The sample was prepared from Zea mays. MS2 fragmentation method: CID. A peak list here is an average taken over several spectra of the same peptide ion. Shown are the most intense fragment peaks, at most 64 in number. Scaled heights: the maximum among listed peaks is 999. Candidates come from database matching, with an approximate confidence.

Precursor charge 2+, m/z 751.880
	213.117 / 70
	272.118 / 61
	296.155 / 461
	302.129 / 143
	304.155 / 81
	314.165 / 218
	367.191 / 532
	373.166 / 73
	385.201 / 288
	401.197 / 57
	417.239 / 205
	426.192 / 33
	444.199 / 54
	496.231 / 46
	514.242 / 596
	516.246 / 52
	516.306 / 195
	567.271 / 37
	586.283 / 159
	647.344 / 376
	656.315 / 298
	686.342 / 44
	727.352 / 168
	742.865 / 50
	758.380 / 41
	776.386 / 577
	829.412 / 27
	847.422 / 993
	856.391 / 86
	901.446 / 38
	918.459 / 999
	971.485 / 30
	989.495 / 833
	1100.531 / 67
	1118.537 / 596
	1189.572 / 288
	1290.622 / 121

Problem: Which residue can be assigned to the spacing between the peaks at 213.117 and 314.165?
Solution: It works out to 101.048, which fits threonine (T) (residue mass 101.048).

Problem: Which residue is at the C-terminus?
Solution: It is arginine (R).

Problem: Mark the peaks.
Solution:
918.459	y(8)
847.422	y(7)
989.495	y(9)
1118.537	y(10)
514.242	b(5)
776.386	y(6)
367.191	b(4)-H2O
296.155	b(3)-H2O
647.344	y(5)
656.315	b(7)
385.201	b(4)
1189.572	y(11)
314.165	b(3)
417.239	y(3)
516.306	y(4)
727.352	b(8)
586.283	y(11)-H2O²⁺
302.129	internal-TAE
1290.622	y(12)
856.391	b(9)
304.155	y(2)
373.166	internal-TAEA
213.117	b(2)
1100.531	y(10)-H2O
272.118	internal-AEA
401.197	internal-VTAE
742.865	prec-H2O²⁺
496.231	b(5)-H2O
686.342	y(13)-H2O²⁺
758.380	y(6)-H2O
567.271	b(6)-H2O
971.485	y(9)-H2O
829.412	y(7)-H2O

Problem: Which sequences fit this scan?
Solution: (ac)-AVTAEAAAEMVLER
Posterior probability: 99%

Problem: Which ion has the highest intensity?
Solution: m/z 918.459 is labelled y(8), which refers to the last 8 residues (AAEMVLER), charge 1+.